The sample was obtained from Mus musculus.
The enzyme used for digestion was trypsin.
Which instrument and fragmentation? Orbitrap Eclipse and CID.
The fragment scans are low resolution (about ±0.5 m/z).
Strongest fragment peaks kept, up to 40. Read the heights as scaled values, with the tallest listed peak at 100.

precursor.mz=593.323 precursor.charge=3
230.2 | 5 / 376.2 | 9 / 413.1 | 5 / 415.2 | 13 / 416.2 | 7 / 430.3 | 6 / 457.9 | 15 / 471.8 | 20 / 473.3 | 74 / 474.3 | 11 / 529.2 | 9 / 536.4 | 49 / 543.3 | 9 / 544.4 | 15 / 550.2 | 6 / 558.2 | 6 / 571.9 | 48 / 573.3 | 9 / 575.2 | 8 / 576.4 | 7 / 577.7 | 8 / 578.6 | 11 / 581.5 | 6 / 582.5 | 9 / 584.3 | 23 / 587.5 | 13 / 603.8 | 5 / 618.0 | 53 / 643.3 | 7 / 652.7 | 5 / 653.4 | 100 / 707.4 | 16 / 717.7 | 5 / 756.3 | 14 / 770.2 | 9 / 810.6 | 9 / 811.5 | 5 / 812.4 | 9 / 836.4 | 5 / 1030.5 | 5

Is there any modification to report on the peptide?
Yes, it has a TMT 6/10/11-plex tag on the N-terminus, oxidation on M2 and a TMT 6/10/11-plex tag on K11.

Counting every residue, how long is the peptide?
Its length is 11 residues.

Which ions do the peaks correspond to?
376.2: y1
473.3: y2
544.4: y3
707.4: y4
836.4: y5
415.2: b5++
471.8: b6++
536.4: b7++
618.0: b8++
653.4: b9++
573.3: a3
587.5: precursor-H2O+++
474.3: y2 isotope

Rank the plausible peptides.
(+229.16)-SM(+15.99)HLDIEYAPK(+229.16)
Assignment confidence: very high

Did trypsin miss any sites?
The peptide contains none.

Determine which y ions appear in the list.
y1, y2, y3, y4 and y5.

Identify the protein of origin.
Neural cell adhesion molecule 2 (Ncam2, O35136), residues 392 to 402.

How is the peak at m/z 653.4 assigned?
mz=653.4; ion=b9++; description=the first 9 residues (SMHLDIEYA), charge 2+